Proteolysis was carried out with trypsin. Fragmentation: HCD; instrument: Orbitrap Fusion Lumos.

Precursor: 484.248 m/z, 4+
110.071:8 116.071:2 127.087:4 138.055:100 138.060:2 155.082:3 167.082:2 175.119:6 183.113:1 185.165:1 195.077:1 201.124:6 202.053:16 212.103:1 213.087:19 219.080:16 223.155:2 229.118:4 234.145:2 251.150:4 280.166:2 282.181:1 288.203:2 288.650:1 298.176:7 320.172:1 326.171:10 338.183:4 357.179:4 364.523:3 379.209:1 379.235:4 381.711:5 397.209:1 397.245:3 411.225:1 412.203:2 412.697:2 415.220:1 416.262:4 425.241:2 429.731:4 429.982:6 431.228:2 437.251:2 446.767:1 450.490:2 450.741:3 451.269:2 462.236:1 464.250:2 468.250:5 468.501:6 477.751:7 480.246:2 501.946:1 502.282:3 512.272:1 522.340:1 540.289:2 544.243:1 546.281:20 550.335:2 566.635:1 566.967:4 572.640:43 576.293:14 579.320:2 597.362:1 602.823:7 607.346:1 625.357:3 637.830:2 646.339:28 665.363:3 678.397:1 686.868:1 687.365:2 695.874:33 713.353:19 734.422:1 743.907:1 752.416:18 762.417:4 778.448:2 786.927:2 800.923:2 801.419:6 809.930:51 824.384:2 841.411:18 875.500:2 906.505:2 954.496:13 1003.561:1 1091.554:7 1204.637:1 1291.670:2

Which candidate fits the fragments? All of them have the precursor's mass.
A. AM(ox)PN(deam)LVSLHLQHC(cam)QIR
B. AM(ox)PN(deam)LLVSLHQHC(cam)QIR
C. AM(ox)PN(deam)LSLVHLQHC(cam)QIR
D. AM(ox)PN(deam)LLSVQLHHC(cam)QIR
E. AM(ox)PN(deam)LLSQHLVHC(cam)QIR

The answer is A. Ion matches (b and y): 27 for A, 20 for B, 22 for C, 19 for D and 16 for E.

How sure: very high, 98%
Fragment annotation: 110.07 (H immonium); 155.08 (b2-CH4SO); 175.12 (y1); 183.11 (internal-SL-H2O); 201.12 (internal-SL); 213.09 (internal-PN(deam)); 219.08 (b2); 223.16 (internal-LH-CO); 229.12 (internal-N(deam)L); 251.15 (internal-LH); 288.20 (y2); 288.65 (y4^2); 320.17 (internal-SLH-H2O); 326.17 (internal-PN(deam)L); 338.18 (internal-SLH); 357.18 (y5^2); 364.52 (y8^3); 379.21 (internal-HLQ); 412.70 (y6-NH3^2); 415.22 (internal-N(deam)LVS); 416.26 (y3); 425.24 (internal-PN(deam)LV); 429.73 (y14^4); 429.98 (y14^4+i); 431.23 (y10^3); 437.25 (internal-VSLH); 451.27 (internal-SLHL); 464.25 (y11^3); 468.25 (precursor-CH4SO^4); 468.50 (precursor-CH4SO^4+i); 477.75 (y7^2); 480.25 (b5-CH4SO); 501.95 (y12^3); 512.27 (internal-PN(deam)LVS); 540.29 (y13^3); 544.24 (b5); 546.28 (y8^2); 572.64 (y14^3); 576.29 (y4); 602.82 (y9^2); 625.36 (internal-PN(deam)LVSL); 637.83 (y10-NH3^2); 646.34 (y10^2); 686.87 (y11-H2O^2); 687.37 (y11-NH3^2); 695.87 (y11^2); 713.35 (y5); 743.91 (y12-NH3^2); 752.42 (y12^2); 800.92 (y13-H2O^2); 801.42 (y13-NH3^2); 809.93 (y13^2); 824.38 (y6-NH3); 841.41 (y6); 954.50 (y7); 1091.55 (y8); 1204.64 (y9); 1291.67 (y10)